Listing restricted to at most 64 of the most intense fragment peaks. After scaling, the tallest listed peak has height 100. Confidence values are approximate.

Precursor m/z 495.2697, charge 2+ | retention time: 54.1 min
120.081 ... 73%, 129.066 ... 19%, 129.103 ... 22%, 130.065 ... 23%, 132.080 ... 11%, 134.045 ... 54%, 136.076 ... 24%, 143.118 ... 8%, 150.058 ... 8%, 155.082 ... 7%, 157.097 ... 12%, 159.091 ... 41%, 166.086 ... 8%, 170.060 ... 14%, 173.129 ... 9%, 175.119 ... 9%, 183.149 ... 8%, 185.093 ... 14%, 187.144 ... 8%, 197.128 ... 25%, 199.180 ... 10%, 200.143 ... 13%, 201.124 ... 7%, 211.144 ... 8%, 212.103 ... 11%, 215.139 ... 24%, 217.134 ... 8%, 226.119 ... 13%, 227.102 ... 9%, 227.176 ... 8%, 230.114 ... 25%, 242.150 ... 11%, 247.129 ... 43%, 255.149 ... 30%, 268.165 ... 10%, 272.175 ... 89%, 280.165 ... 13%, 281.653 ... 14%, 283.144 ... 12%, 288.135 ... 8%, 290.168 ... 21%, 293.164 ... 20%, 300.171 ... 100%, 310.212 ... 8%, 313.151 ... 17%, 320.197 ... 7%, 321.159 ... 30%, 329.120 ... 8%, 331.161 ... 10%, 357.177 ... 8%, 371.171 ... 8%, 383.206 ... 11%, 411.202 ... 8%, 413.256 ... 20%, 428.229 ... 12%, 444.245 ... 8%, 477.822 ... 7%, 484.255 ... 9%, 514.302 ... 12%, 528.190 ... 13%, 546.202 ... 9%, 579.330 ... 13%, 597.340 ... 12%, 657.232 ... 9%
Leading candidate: WLITTQLD
Posterior probability: 0.98
Monoisotopic mass: 988.5229 Da
Mass error: +1.9 ppm
Intensity explained: 36%
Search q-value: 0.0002
Observed mass: 988.525 Da
Peptide ends: one end was not made by the enzyme
Explained peaks: 134.045 y(1), 159.091 Imm-W, 247.129 y(2), 272.175 a(2), 300.171 b(2), 313.151 internal TTQ-H2O, 331.161 internal TTQ, 357.177 y(3)-H2O, 413.256 b(3), 444.245 internal ITTQ, 514.302 b(4), 597.340 b(5)-H2O

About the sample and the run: Origin (species): Mus musculus. Sample details: material: kidney mitochondrial membranes; genotype: wild type; health: healthy; time: age 4-5 weeks. The proteins underwent trypsin digestion. Note that the data were acquired on Q Exactive HF with HCD fragmentation.